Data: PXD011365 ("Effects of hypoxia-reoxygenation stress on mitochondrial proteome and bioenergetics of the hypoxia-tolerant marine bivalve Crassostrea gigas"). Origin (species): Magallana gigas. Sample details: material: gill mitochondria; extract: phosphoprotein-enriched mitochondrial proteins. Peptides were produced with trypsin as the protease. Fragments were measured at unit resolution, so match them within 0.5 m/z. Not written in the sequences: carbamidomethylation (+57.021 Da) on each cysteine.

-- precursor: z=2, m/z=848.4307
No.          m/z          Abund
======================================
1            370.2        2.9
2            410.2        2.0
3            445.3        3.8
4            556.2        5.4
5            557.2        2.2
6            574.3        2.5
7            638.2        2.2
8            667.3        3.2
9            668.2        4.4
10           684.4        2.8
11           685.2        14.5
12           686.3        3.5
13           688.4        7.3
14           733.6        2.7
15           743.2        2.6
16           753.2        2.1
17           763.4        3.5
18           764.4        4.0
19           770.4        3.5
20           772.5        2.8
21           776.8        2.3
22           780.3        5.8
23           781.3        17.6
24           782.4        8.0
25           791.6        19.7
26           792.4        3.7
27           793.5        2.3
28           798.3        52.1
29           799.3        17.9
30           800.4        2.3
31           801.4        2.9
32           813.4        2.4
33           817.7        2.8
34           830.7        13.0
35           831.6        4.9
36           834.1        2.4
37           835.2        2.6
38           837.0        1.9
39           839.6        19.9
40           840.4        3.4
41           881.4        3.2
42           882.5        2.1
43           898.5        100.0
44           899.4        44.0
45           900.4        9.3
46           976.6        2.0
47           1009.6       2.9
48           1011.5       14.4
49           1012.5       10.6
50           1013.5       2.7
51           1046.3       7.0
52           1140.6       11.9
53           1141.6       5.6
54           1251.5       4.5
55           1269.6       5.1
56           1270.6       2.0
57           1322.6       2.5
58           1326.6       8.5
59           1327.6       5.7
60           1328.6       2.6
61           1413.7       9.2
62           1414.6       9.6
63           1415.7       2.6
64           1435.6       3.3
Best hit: NPASGEEIPINEALNK, 99%
Mods: none; Precursor error: -0.4 ppm; Share of listed intensity explained: 81%; Backbone bonds with an ion: 13 of 15; Measured neutral mass: 1694.847 Da; Order not fixed by the main ion series: P2-A3, N15-K16
Identified fragments: 898.5: y8; 798.3: b8; 899.4: y8 isotope; 839.6: precursor-H2O^2+; 791.6: y15^2+; 799.3: b8 isotope; 781.3: b8-NH3; 685.2: b7; 1011.5: y9; 1140.6: y10; 1012.5: y9 isotope; 1414.6: y13 isotope; 1413.7: y13; 1326.6: y12; 782.4: b8-NH3 isotope; 688.4: y6; 780.3: b8-H2O; 1327.6: y12 isotope; 1141.6: y10 isotope; 556.2: b6; 1269.6: y11; 1251.5: b12; 668.2: b7-NH3; 445.3: y4; 686.3: b7 isotope; 1435.6: b14; 667.3: b7-H2O; 881.4: y8-NH3; 370.2: b4; 801.4: y7; 1322.6: b13; 574.3: y5; 882.5: y8-NH3 isotope; 1270.6: y11 isotope; 410.2: b5-NH3